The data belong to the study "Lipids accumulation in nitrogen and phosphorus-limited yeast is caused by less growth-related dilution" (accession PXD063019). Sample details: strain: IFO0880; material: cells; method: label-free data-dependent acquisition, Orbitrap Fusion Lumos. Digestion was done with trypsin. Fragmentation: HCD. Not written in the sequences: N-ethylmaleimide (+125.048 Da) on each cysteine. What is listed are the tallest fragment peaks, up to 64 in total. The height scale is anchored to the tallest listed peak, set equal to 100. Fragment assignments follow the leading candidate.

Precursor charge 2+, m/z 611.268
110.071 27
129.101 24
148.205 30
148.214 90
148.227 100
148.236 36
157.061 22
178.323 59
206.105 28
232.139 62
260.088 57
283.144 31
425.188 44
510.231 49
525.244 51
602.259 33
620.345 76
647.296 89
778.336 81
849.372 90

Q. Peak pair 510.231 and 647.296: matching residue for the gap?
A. Observed difference: 137.065. Matching residue: histidine (H). Residue mass: 137.059.

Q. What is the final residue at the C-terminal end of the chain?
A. Arginine (R).

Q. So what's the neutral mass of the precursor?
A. Taking the proton mass 1.00728 off the m/z and then multiplying by 2 gives 1220.521 Da.

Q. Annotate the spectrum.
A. imm. H = 110.071 | y2 = 232.139 | b3 = 260.088 | y7++ = 425.188 | y4 = 510.231 | y9++ = 525.244 | prec-H2O++ = 602.259 | y5 = 647.296 | y6 = 778.336 | y7 = 849.372

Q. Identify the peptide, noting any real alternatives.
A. GDSLAMHYDGR
Posterior probability: 99%

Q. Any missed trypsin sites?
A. The peptide contains none.